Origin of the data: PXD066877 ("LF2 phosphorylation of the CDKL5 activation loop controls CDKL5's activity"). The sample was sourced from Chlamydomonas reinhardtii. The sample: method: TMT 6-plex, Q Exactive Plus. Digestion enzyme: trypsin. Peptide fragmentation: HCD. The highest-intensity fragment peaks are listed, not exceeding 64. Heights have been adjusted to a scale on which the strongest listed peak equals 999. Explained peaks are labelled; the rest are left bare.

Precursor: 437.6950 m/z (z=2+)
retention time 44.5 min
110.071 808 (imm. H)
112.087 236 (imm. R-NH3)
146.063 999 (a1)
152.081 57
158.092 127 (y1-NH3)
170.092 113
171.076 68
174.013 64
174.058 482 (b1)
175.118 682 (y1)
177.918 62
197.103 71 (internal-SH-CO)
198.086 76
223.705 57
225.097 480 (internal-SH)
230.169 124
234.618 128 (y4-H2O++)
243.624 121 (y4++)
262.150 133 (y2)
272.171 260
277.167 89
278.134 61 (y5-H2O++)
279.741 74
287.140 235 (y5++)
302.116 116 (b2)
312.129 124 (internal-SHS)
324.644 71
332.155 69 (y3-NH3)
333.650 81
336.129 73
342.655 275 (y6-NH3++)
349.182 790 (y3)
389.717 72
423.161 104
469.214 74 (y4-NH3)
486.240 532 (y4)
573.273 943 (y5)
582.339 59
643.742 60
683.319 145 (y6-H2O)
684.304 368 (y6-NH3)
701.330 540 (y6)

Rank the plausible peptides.
[+42.0106]-MQSHSSR
Match confidence: 99%